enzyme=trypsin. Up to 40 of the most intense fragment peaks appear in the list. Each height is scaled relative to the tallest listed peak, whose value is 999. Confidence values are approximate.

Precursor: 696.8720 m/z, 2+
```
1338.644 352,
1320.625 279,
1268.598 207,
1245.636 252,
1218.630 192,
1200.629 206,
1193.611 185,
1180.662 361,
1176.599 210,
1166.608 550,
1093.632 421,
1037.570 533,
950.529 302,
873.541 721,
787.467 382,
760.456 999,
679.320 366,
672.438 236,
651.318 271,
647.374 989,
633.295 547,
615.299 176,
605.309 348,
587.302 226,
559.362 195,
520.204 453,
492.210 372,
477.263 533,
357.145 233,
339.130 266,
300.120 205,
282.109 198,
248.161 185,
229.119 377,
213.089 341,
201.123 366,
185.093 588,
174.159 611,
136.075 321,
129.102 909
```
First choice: DPSGYIIGITQTK
Estimated confidence: 99%
Next best: -
Backbone bonds with an ion: 8 of 12 | Residues whose order the peaks leave open: D1-P2, G8-I9, T10-Q11, T12-K13
Peak identities: 129.102 (y1-18) | 136.075 (Imm-Y) | 185.093 (a2) | 213.089 (b2) | 248.161 (y2) | 282.109 (b3-18) | 300.120 (b3) | 339.130 (b4-18) | 357.145 (b4) | 477.263 (y4) | 492.210 (a5) | 520.204 (b5) | 633.295 (b6) | 647.374 (y6) | 760.456 (y7) | 873.541 (y8) | 1093.632 (y10) | 1180.662 (y11)